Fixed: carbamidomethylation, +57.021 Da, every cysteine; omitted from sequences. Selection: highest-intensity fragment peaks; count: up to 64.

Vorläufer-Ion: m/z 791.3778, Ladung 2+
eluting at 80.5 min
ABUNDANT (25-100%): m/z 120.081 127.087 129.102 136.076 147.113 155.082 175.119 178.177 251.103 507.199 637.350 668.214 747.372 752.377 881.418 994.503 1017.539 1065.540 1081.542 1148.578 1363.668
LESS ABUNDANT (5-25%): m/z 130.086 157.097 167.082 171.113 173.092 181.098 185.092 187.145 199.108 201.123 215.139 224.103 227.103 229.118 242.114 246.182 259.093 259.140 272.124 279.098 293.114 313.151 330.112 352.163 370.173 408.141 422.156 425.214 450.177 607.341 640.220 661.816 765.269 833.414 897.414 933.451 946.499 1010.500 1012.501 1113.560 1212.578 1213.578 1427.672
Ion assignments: y1 (175.119) | y5 (637.350) | y6 (752.377) | y7 (881.418) | y8 (994.503) | y9 (1065.540) | y10 (1212.578) | y12 (1427.672) | b2 (155.082) | b3 (242.114) | b4 (370.173) | y10-CH4SO (1148.578) | y11-H2O²⁺ (661.816) | y12-CH4SO (1363.668) | b3-H2O (224.103) | b4-H2O (352.163) | a2 (127.087) | int. PSQ (313.151) | immonium F (120.081) | y10+i (1213.578)
Ranking:
#1 GPSQM[Oxidation]ALEDLAMFR	secure, 99%
PTMs: oxidation on M5
Theoretical neutral mass: 1580.7327 Da
Cleavages seen: 9 of 13
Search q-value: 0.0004
Observed mass: 1580.741 Da
Cleavage: one end was not made by the enzyme
Residues the ladder does not order: G1-P2, L10-F13

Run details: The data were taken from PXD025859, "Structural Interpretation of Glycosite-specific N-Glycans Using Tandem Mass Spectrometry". Sample conditions: organism: Mus musculus; material: brain; treatment: sialidase. For digestion, trypsin was used. Spectra were acquired by HCD fragmentation; the instrument was Orbitrap Fusion Lumos.